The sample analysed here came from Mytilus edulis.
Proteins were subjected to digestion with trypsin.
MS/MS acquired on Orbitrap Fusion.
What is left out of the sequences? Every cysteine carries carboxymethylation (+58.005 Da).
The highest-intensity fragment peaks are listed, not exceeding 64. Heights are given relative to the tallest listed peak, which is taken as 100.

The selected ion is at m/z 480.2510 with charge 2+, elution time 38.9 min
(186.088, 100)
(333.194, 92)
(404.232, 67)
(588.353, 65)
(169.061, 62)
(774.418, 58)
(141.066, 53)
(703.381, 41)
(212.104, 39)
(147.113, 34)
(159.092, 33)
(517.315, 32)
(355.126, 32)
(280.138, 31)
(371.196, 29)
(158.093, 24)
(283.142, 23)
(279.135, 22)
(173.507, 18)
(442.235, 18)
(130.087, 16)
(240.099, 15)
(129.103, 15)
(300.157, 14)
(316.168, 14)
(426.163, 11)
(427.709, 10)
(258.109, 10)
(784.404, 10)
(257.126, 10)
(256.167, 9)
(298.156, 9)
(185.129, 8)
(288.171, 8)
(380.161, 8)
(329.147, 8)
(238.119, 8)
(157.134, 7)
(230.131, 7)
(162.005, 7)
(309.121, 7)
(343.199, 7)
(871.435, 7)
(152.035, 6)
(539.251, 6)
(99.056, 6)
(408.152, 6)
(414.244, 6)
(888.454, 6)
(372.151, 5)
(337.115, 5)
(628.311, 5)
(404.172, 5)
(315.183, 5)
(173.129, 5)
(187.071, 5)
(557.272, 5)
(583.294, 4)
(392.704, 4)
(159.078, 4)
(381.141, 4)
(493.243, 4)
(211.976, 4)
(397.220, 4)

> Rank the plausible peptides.
ANADALAWK (prob. 99%)

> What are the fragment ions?
ion	m/z
y1-H2O	129.103
y1-NH3	130.087
y1	147.113
int AL-CO	157.134
a2	158.093
int AD-CO	159.078
imm W	159.092
b2-NH3	169.061
int AL	185.129
b2	186.088
int AD	187.071
b3-NH3	240.099
int ALA	256.167
b3	257.126
int ADA	258.109
int DAL	300.157
y2-H2O	315.183
y2-NH3	316.168
y2	333.194
b4-NH3	355.126
int ADAL	371.196
b4	372.151
y3	404.232
b5-NH3	426.163
y4	517.315
b6-NH3	539.251
y5	588.353
y6	703.381
y7	774.418
y8-NH3	871.435
y8	888.454